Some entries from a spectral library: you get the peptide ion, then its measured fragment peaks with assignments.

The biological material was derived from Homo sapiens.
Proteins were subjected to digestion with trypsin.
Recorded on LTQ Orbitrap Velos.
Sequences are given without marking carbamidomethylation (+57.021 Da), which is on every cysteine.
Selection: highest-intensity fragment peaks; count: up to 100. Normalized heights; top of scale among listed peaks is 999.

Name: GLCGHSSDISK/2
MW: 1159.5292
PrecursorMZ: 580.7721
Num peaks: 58
84.045 47
84.081 855 immonium K-17
86.097 796 immonium L/I
92.017 56
110.072 658 immonium H
115.087 68
117.104 68
120.081 49
121.087 67
127.087 212
129.102 792 y1-18
130.086 465 y1-17
133.043 699 immonium C(cam)
136.076 245
143.118 797 a2
147.112 619 y1
155.080 64
159.091 572
164.112 102
167.093 166
169.097 85
171.112 165 b2
175.119 184
181.139 999
186.124 481
195.087 77
214.118 294
216.134 169 y2-18
218.058 64
226.119 67
230.113 52
234.144 462 y2
237.097 182
254.124 155
258.090 275
294.181 69
305.169 163
307.144 85
333.164 316
347.229 206 y3
350.191 906
355.122 61
367.219 179
400.198 63
401.196 58
404.197 540
442.149 79 internal CGHS
459.239 86
484.178 92
545.291 58
549.284 57 y5
563.305 519
612.250 74 b6
636.323 197 y6
644.208 185
814.311 99 b8
830.401 166 y8
908.484 155
Assignment confidence: high